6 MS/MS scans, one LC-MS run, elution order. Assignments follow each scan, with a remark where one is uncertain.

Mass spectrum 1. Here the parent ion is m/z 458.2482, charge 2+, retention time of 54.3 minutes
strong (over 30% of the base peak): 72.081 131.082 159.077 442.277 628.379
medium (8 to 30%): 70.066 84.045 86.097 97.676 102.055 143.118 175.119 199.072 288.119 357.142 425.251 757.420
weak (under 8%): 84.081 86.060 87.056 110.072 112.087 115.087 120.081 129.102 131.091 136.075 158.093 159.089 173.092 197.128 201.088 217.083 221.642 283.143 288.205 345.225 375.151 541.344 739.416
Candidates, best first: {"SAESVPGLR": "99%"}
Elemental formula: C38H66N12O14
Calculated mass: 914.4821 Da
Precursor error: -0.3 ppm
From protein: Pentacotripeptide-repeat region of PRORP domain-containing protein (LtaPh_1809200, A0A640KFG6)
Precursor neutral mass: 914.482 Da
Residues the ladder does not order: S1-A2
Peak labels: {"Imm-P": 70.066, "Imm-V": 72.081, "Imm-E-H2O": 84.045, "Imm-L/I": 86.097, "Imm-E": 102.055, "Imm-R-NH3": 112.087, "a2": 131.082, "y1-NH3": 158.093, "b2": 159.077, "internal-AE-CO": 173.092, "y1": 175.119, "internal-VP": 197.128, "internal-ES-H2O": 199.072, "internal-AE": 201.088, "internal-ES": 217.083, "y4 2+": 221.642, "b3": 288.119, "y2": 288.205, "y3": 345.225, "b4-H2O": 357.142, "b4": 375.151, "y4-NH3": 425.251, "y4": 442.277, "y5": 541.344, "y6": 628.379, "y7-H2O": 739.416, "y7": 757.420}

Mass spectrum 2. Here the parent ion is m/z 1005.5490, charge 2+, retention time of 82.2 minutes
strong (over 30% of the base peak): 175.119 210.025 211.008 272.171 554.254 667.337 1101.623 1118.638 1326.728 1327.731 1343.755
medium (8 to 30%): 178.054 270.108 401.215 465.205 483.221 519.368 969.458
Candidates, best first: {"GPDAAAALPGAPPPGQTLRPR": "90%"}
Elemental formula: C88H144N28O26
Calculated mass: 2009.0807 Da
Precursor error: +1.4 ppm
From protein: Mitochondrial RNA binding complex 1 subunit (LtaPh_3327400, A0A640KWS6)
Precursor neutral mass: 2009.083 Da
Residues the ladder does not order: G1-D3, P9-A11, P12-R19
Peak labels: {"y1": 175.119, "b3": 270.108, "y2": 272.171, "b6-H2O": 465.205, "b6": 483.221, "b7": 554.254, "b8": 667.337, "y10-NH3": 1101.623, "y10": 1118.638, "y13-NH3": 1326.728, "y13-NH3 iso1": 1327.731, "y13": 1343.755}

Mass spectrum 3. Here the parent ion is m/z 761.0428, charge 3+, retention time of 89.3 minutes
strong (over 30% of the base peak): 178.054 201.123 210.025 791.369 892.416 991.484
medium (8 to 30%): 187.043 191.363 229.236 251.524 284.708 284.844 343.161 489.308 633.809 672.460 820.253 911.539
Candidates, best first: {"EVAQKYISEGNAVTPNEEFR": "60%"}
Precursor neutral mass: 2280.107 Da
Peak labels: {"a2": 201.123, "y6": 791.369, "y7": 892.416, "y8": 991.484}

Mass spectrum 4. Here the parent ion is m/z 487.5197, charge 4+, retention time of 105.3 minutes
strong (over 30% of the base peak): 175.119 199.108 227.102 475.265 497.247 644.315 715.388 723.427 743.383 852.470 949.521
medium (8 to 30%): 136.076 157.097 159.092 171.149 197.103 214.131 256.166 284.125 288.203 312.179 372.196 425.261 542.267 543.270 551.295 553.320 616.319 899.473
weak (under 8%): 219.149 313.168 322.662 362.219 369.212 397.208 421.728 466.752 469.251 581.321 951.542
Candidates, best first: {"GRPGEFVVGVPEGLQHLR": "99%"}
Elemental formula: C87H139N27O24
Calculated mass: 1946.0486 Da
Precursor error: +0.5 ppm
From protein: SET domain-containing protein (LtaPh_0914400, A0A640K9U0)
Precursor neutral mass: 1946.050 Da
Residues the ladder does not order: G1-R2, P3-E5, G13-L14
Peak labels: {"internal-VG": 157.097, "y1": 175.119, "b2-NH3": 197.103, "internal-PE-CO": 199.108, "b2": 214.131, "internal-PE": 227.102, "internal-VVG": 256.166, "internal-PGE": 284.125, "y2": 288.203, "b6 2+": 322.662, "y6 2+": 362.219, "y10 3+": 369.212, "b7 2+": 372.196, "internal-PEGL": 397.208, "b8 2+": 421.728, "y3": 425.261, "y8-NH3 2+": 466.752, "a5": 469.251, "y8 2+": 475.265, "b5": 497.247, "y4": 553.320, "a6": 616.319, "b6": 644.315, "a7": 715.388, "y6": 723.427, "b7": 743.383, "y7": 852.470, "b9": 899.473, "y8": 949.521}

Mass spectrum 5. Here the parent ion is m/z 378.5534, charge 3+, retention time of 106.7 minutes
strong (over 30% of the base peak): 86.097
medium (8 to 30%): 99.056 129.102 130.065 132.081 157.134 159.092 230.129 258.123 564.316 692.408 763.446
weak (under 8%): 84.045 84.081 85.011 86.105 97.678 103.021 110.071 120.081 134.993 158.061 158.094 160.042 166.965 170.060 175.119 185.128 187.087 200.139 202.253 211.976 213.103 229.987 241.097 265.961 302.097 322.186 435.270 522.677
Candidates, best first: {"LAWAKELFR": "99%"}
Elemental formula: C55H84N14O12
Calculated mass: 1132.6393 Da
Precursor error: -0.8 ppm
From protein: DUF4460 domain-containing protein (LtaPh_2619800, A0A640KJ79)
Precursor neutral mass: 1132.638 Da
Residues the ladder does not order: L1-A2
Peak labels: {"Imm-E-H2O": 84.045, "Imm-K-NH3": 84.081, "Imm-L/I": 86.097, "Imm-F": 120.081, "a2": 157.134, "y1-NH3": 158.094, "Imm-W": 159.092, "y1": 175.119, "b2": 185.128, "internal-AK": 200.139, "internal-AW-CO": 230.129, "internal-AW": 258.123, "y2": 322.186, "y3": 435.270, "y4": 564.316, "y5": 692.408, "y6": 763.446}

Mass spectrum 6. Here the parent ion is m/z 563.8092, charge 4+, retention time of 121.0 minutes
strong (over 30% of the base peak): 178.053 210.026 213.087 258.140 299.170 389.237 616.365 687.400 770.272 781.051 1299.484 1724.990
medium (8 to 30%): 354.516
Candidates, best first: {"TQREVRWPDVINAAVQIEK": "60%"}
Precursor neutral mass: 2251.208 Da
Peak labels: {"b2-NH3": 213.087, "y2-H2O": 258.140, "internal-INA": 299.170, "y3": 389.237, "y5": 616.365, "y6": 687.400}

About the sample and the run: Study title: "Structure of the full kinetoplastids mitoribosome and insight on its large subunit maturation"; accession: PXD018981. Species listed for the study: Leishmania tarentolae and Trypanosoma cruzi cruzi. Cryo-EM study of mitoribosomes purified from the kinetoplastid parasites Leishmania tarentolae and Trypanosoma cruzi. Proteomics of the purified mitoribosome samples identifies their protein composition. The two species are analysed separately, without a treatment comparison. Proteins were subjected to digestion with trypsin. Instrument used: Q Exactive. Fragmentation used: HCD.